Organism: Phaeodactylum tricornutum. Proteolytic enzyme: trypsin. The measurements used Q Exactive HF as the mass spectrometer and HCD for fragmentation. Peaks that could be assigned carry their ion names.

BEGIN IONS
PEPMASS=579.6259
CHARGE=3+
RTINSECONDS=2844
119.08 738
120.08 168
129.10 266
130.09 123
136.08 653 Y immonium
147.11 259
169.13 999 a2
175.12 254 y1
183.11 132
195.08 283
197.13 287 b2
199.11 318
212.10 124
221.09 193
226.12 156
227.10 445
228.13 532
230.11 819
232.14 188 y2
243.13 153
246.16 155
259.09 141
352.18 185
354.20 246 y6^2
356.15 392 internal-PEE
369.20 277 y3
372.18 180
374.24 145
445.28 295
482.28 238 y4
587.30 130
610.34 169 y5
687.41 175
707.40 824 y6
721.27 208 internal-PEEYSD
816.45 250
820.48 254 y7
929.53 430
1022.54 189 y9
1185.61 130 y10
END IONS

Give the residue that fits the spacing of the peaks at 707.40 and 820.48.
The spacing comes out at 113.08. That corresponds to leucine or isoleucine (L/I), residue mass 113.08.

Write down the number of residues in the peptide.
15 residues in total.

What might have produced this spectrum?
- PVPEEYSDLPQLHGR (prob. 99%)

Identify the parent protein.
peptidylprolyl isomerase (PHATRDRAFT_11022, B7FU48), residues 143 to 157.

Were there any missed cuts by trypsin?
Zero.

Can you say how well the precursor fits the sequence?
The calculated m/z is 579.6249, so the error is +1.7 ppm.

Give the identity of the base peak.
The peak at m/z 169.13 belongs to a2, i.e. the first 2 residues (PV), charge 1+, minus CO.